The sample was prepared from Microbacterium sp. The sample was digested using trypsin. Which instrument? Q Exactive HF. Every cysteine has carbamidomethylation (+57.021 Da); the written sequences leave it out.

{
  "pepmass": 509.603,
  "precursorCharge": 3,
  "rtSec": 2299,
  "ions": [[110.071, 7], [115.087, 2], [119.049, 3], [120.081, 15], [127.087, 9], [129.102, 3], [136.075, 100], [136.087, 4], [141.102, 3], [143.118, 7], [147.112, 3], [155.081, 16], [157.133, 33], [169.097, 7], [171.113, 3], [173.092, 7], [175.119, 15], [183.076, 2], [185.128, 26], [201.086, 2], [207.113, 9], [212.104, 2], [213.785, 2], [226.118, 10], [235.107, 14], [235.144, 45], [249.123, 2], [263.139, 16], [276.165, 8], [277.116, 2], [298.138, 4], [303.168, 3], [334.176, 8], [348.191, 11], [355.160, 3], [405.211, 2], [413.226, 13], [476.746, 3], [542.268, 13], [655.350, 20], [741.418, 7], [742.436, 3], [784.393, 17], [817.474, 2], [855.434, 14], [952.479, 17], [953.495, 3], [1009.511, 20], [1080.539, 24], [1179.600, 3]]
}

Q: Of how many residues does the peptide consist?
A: The peptide has 14 residues.

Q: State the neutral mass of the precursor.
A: 1525.787 Da = 3 × (m/z − 1.00728).

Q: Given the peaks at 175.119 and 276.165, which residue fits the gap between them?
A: With a residue mass of 101.048, threonine (T) matches the gap of 101.046.

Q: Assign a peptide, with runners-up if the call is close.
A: IAYVAGPAELEHTR [99%]

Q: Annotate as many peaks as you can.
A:
175.119 y1
276.165 y2
413.226 y3
207.113 y3++
542.268 y4
655.350 y5
784.393 y6
855.434 y7
952.479 y8
476.746 y8++
1009.511 y9
1080.539 y10
1179.600 y11
185.128 b2
348.191 b3
157.133 a2
127.087 internal GP-CO
141.102 internal PA-CO
143.118 internal VA-CO
155.081 internal GP
169.097 internal PA
171.113 internal VA
173.092 internal AE-CO
183.076 internal AE-H2O
201.086 internal AE
226.118 internal AGP
235.107 internal AY
235.144 internal YV-CO
263.139 internal YV
298.138 internal PAE
334.176 internal AYV
355.160 internal GPAE
405.211 internal AYVA
110.071 immonium H
136.075 immonium Y

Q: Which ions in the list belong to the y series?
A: y1, y2, y3, y4, y5, y6, y7, y8, y9, y10 and y11.

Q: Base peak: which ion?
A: m/z 136.075 is due to immonium Y, that is, the immonium ion of tyrosine.

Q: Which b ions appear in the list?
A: b2 and b3.

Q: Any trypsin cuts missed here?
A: No missed cleavages.